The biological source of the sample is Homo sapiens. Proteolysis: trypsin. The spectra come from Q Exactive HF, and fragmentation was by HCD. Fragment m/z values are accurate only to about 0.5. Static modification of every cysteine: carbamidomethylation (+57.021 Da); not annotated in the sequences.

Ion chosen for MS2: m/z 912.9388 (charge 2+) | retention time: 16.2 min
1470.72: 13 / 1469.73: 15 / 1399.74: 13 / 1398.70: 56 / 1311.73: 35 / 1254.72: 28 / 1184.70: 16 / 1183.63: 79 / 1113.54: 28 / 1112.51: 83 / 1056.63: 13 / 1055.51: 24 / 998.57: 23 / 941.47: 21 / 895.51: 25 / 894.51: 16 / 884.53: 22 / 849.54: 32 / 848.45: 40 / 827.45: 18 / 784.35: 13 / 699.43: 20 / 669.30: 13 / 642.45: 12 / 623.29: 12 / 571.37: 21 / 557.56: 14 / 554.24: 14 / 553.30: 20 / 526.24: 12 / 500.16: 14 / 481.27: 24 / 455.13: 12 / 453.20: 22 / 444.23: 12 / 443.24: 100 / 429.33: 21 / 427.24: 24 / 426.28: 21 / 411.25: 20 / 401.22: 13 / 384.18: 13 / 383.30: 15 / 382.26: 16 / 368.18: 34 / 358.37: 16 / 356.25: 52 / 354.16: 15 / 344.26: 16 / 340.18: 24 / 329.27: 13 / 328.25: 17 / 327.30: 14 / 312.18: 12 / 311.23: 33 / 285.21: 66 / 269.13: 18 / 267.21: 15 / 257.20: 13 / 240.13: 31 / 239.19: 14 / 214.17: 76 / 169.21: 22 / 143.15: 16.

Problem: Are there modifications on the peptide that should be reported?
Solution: No, none.

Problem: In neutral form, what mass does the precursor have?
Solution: 1823.863 Da, obtained as 2 × (m/z − 1.00728).

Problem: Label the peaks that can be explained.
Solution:
y5 443.24
y16 1112.51
y17 1183.63
b3 214.17
b4 285.21
y20 1398.70
b5 356.25
y19 1311.73
y18 or b19 1254.72
y16 iso1 1113.54
b16 or y15 1055.51
b6 427.24
y14 or b15 998.57
y12 or b13 884.53
y7 or b8 571.37
y5-NH3 426.28
b14 or y13 941.47
y9 699.43
b8-H2O 553.30
y11 or b12 827.45
a5 or y4-H2O 328.25
y17 iso1 1184.70
b2 143.15
b4-H2O 267.21
y21 1469.73
a4 257.20
y20 iso1 1399.74
y21 iso1 1470.72
y8 or b9 642.45
y5 iso1 444.23

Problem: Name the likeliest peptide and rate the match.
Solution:
1. AAAAAASGAAGGGGGGAGAGAPGGGR - 0.99

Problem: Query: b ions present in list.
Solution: b2, b3, b4, b5 and b6.

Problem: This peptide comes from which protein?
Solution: Integrator complex subunit 3 (INTS3, Q68E01), residues 10 to 35.